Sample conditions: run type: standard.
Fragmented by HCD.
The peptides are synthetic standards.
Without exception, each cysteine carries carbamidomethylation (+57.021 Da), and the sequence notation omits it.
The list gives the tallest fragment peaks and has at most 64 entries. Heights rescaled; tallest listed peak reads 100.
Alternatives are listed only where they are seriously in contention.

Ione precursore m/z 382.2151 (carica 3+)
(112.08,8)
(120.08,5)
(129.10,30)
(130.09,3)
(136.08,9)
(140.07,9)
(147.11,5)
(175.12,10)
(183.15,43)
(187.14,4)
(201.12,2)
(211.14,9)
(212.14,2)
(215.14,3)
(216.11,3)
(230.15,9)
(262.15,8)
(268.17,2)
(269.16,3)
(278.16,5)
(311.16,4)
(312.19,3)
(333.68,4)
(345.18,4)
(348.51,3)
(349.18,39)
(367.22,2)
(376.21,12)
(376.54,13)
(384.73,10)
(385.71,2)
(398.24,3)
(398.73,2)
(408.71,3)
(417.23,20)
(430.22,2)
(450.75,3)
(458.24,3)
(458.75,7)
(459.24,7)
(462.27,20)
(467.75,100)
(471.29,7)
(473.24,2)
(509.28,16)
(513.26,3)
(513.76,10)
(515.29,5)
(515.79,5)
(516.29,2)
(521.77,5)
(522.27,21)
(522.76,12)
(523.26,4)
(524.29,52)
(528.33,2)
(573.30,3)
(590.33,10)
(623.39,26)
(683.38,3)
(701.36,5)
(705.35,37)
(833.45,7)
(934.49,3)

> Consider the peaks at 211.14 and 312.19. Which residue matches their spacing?
The gap amounts to 101.05; the matching residue is threonine (T) at residue mass 101.05.

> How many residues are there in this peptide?
The peptide is 10 residues long.

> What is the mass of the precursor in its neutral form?
Take the m/z, subtract 1.00728, multiply what remains by 3, and you get 1143.623 Da.

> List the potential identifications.
#1 PITKDQLSSR: near certain, 99%

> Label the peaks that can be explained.
175.12 y1+ | 183.15 a2+ | 187.14 int(IT-CO) | 201.12 int(LS) | 211.14 b2+ | 212.14 int(TK-H2O) | 215.14 int(IT) | 230.15 int(TK) | 262.15 y2+ | 269.16 b5-H2O++ | 278.16 b5++ | 312.19 b3+ | 333.68 b6-NH3++ | 345.18 int(TKD) | 349.18 y3+ | 376.21 precursor-H2O+++ | 376.54 precursor-NH3+++ | 398.73 b7++ | 408.71 y7-NH3++ | 417.23 y7++ | 458.75 y8-H2O++ | 459.24 y8-NH3++ | 462.27 y4+ | 467.75 y8++ | 473.24 int(TKDQ) | 515.29 y9-H2O++ | 515.79 y9-H2O++ isotope | 524.29 y9++ | 573.30 y5-NH3+ | 590.33 y5+ | 683.38 b6+ | 705.35 y6+ | 833.45 y7+ | 934.49 y8+

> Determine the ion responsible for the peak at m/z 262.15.
Ion: y2+. m/z: 262.15. Corresponds to the last 2 residues (SR), charge 1+.